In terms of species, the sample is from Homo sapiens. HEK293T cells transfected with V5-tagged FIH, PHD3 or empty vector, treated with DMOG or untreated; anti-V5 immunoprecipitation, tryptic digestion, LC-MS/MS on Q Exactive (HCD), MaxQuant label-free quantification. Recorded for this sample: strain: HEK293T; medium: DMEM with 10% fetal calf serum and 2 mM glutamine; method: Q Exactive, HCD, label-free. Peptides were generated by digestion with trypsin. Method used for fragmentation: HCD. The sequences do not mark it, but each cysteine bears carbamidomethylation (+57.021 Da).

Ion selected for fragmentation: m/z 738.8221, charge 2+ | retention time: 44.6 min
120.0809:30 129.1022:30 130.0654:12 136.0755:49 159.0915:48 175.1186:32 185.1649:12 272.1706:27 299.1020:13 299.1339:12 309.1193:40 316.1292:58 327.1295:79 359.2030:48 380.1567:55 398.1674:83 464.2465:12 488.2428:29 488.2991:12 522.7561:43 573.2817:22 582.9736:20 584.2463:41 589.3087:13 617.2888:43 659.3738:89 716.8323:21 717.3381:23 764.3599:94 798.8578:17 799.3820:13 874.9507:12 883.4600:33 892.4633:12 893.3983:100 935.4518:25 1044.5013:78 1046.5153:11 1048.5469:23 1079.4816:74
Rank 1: (pyro)-QNTAWEFEESPR
Certainty: near certain
Elemental formula: C65H89N17O23
Intensity explained: 60%
Bonds covered: 9 of 11
Organism: Homo sapiens
Order not shown by the fragments: Q1-T3
Assignments: 175.1186 = y1, 272.1706 = y2, 359.2030 = y3, 488.2428 = y4, 617.2888 = y5, 764.3599 = y6, 893.3983 = y7, 1079.4816 = y8, 327.1295 = b3, 398.1674 = b4, 584.2463 = b5, 309.1193 = b3-H2O, 380.1567 = b4-H2O, 299.1339 = a3, 316.1292 = internal WE, 120.0809 = immonium F, 159.0915 = immonium W